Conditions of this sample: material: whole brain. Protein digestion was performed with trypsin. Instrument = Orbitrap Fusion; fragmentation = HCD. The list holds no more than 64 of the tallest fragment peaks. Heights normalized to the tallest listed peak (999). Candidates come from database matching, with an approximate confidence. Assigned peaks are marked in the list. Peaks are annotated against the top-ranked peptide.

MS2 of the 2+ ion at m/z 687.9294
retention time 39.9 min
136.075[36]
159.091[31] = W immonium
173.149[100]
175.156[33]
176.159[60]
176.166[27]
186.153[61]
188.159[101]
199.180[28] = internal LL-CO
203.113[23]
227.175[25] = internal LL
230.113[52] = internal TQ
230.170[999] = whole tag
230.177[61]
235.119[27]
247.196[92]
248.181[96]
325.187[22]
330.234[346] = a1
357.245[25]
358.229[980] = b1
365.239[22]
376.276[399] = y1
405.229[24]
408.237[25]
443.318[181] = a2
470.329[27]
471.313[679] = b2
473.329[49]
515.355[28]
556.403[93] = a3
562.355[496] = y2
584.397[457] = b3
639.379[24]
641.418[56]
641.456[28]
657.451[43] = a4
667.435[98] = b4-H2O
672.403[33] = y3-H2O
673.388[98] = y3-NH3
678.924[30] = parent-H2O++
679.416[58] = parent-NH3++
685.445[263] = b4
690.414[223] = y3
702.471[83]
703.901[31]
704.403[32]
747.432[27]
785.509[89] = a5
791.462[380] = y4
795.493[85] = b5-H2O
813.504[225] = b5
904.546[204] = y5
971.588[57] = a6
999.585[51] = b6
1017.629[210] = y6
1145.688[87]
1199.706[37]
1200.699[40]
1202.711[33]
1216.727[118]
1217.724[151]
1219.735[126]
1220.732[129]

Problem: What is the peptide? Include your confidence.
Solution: (+229.16)-QLLTQWK(+229.16)
How sure: firm
Competing matches: none close

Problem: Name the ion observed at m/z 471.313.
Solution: Identity of m/z 471.313: b2 - the first 2 residues (QL), charge 1+.